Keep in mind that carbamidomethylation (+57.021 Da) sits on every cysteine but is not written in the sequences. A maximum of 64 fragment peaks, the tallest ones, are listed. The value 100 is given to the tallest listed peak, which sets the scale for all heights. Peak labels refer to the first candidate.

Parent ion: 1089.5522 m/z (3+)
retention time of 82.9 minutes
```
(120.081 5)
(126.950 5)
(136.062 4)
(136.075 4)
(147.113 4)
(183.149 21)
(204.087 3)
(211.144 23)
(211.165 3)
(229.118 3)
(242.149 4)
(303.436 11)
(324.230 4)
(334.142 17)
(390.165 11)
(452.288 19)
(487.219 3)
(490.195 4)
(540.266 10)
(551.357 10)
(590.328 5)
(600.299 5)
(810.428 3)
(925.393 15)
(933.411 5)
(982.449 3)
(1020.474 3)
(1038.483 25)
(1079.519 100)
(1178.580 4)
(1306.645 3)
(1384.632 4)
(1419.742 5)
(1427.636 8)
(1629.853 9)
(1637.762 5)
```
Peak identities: 1079.52 = y10+; 1038.48 = b9+; 211.14 = internal-LP; 183.15 = internal-LP-CO; 452.29 = internal-PIIQ; 925.39 = b8+; 390.17 = internal-PYE; 540.27 = y10++; 551.36 = internal-PIIQV; 1629.85 = y15+; 1427.64 = b12+; 600.30 = internal-PYEPI; 1637.76 = b14+; 590.33 = y5+; 1419.74 = y13+; 1178.58 = y11+; 490.20 = internal-PGYGD; 242.15 = internal-IQ; 324.23 = internal-IPI; 136.08 = immonium Y; 147.11 = y1+; 1306.65 = y12+; 1020.47 = b9-H2O+; 982.45 = y9+; 229.12 = internal-DL; 487.22 = internal-PYEP
Assignment: YGITDEM[+15.9949]VLPYEPIPIIQVPGYGDLCAVK, probability 0.90
PTMs: oxidation on M7; Molecular formula: C150H232N32O45S2; Bond coverage: 11 of 28; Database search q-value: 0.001; Neutral mass: 3265.635 Da; Order taken from the database: Y1-V8, P10-E12, P13-I14, P15-I16, G21-D24, L25-V28

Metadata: Digestion enzyme: trypsin. The technique used to fragment the peptides was HCD.